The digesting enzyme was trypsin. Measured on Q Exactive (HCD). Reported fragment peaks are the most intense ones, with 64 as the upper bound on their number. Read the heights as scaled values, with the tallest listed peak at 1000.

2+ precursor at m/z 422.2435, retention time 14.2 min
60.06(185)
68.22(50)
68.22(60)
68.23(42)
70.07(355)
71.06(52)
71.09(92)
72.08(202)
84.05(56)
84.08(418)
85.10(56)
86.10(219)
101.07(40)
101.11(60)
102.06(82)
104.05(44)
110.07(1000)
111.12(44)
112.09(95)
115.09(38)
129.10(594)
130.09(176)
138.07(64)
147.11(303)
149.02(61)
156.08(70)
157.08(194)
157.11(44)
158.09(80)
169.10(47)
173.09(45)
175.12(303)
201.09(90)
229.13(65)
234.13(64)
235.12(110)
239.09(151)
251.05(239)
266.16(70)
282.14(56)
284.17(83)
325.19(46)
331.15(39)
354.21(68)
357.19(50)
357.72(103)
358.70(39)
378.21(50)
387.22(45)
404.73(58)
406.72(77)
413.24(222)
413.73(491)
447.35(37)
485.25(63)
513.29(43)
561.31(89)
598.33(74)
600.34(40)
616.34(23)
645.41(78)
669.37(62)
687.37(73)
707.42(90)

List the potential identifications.
RAEQLAR
Certainty: very strong

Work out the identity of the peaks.
| m/z | ion |
|---|---|
| 175.12 | y1 |
| 616.34 | y5 |
| 687.37 | y6 |
| 357.19 | b3 |
| 485.25 | b4 |
| 598.33 | b5 |
| 669.37 | b6 |
| 157.11 | y1-H2O |
| 158.09 | y1-NH3 |
| 229.13 | y2-NH3 |
| 413.24 | p-H2O(2+) |
| 413.73 | p-NH3(2+) |
| 84.05 | immonium E-H2O |
| 86.10 | immonium L/I |
| 101.07 | immonium Q |
| 102.06 | immonium E |
| 112.09 | immonium R-NH3 |

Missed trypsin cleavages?
1 left uncut: after R1.

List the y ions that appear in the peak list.
y1, y5 and y6.

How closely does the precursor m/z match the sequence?
+0.2 ppm, based on a calculated m/z of 422.2434.